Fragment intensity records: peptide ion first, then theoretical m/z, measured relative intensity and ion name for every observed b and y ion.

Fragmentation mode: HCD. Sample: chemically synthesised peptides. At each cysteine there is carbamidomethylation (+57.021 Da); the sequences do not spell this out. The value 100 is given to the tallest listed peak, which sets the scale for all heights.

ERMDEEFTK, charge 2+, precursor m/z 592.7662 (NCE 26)
(147.113,67) y1 / (248.160,60) y2 / (395.229,32) y3
(395.655,9) b6(2+) / (519.714,14) b8(2+) / (524.271,8) y4
(528.245,63) y8(2+) / (532.218,22) b4 / (653.314,24) y5
(661.261,23) b5 / (790.304,76) b6 / (899.382,15) y7
(937.372,100) b7 / (1038.420,67) b8

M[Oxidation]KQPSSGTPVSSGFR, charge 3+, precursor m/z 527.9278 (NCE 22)
(276.138,2) b2 / (294.644,1) b5(2+) / (366.671,3) b7(2+)
(375.201,100) y7(2+) / (379.209,3) y3 / (404.196,4) b3
(417.195,32) b8(2+) / (425.725,4) y8(2+) / (465.721,4) b9(2+)
(466.241,7) y4 / (501.249,3) b4 / (515.255,6) b10(2+)
(553.273,28) y5 / (558.771,2) b11(2+) / (588.281,2) b5
(589.794,2) y12(2+) / (602.287,5) b12(2+) / (652.341,8) y6
(675.313,2) b6 / (732.334,5) b7 / (749.394,54) y7
(833.382,29) b8

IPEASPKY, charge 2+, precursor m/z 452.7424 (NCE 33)
(182.081,30) y1 / (211.144,9) b2 / (310.176,14) y2
(396.200,100) y7(2+) / (407.229,68) y3 / (494.261,18) y4
(498.256,4) b5 / (565.298,30) y5 / (694.341,41) y6
(723.404,3) b7 / (791.393,50) y7

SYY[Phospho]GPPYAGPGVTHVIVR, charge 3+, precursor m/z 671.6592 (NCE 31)
(175.119,22) y1 / (251.103,30) b2 / (274.187,3) y2
(362.727,4) y6(2+) / (387.271,11) y3 / (486.340,5) y4
(489.298,21) y9(2+) / (494.132,22) b3 / (517.809,32) y10(2+)
(551.154,19) b4 / (553.327,18) y11(2+) / (623.399,15) y5
(634.859,5) y12(2+) / (648.207,3) b5 / (683.385,44) y13(2+)
(724.446,20) y6 / (731.912,100) y14(2+) / (745.259,4) b6
(760.423,41) y15(2+) / (881.937,27) y16(2+) / (977.589,25) y9
(1034.611,38) y10 / (1105.648,14) y11 / (1268.711,3) y12
(1365.764,10) y13

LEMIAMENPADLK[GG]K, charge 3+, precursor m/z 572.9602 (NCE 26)
(147.113,31) y1 / (243.134,91) b2 / (374.174,40) b3
(389.251,17) y2 / (393.229,74) y6(2+) / (450.251,14) y7(2+)
(487.258,11) b4 / (502.335,19) y3 / (514.772,5) y8(2+)
(558.296,21) b5 / (580.292,14) y9(2+) / (615.811,26) y10(2+)
(617.362,100) y4 / (672.353,24) y11(2+) / (688.399,26) y5
(689.336,14) b6 / (737.873,31) y12(2+) / (785.452,91) y6
(802.395,26) y13(2+) / (899.495,28) y7 / (932.422,17) b8
(1028.537,11) y8 / (1230.615,5) y10

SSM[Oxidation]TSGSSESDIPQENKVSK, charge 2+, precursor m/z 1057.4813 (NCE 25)
(147.113,3) y1 / (234.145,11) y2 / (322.107,3) b3
(333.213,7) y3 / (423.154,6) b4 / (461.308,5) y4
(575.351,10) y5 / (654.240,4) b7 / (704.394,5) y6
(846.408,5) y16(2+) / (870.315,4) b9 / (929.505,100) y8
(970.449,4) y18(2+) / (1042.589,27) y9 / (1072.374,19) b11
(1157.616,4) y10 / (1185.458,26) b12 / (1244.648,15) y11
(1373.691,6) y12 / (1460.723,9) y13 / (1547.755,3) y14
(1604.776,13) y15

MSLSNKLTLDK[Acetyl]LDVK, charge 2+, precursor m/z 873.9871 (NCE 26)
(147.113,65) y1 / (246.181,93) y2 / (361.208,25) y3
(644.398,59) y5 / (708.409,33) y12(2+) / (751.400,19) b13(2+)
(759.425,26) y6 / (764.951,31) y13(2+) / (774.418,31) b7
(808.467,24) y14(2+) / (872.509,23) y7 / (875.466,20) b8
(973.556,99) y8 / (1086.641,100) y9 / (1103.577,25) b10
(1214.735,19) y10 / (1328.778,20) y11 / (1386.766,18) b12
(1415.810,21) y12 / (1501.793,83) b13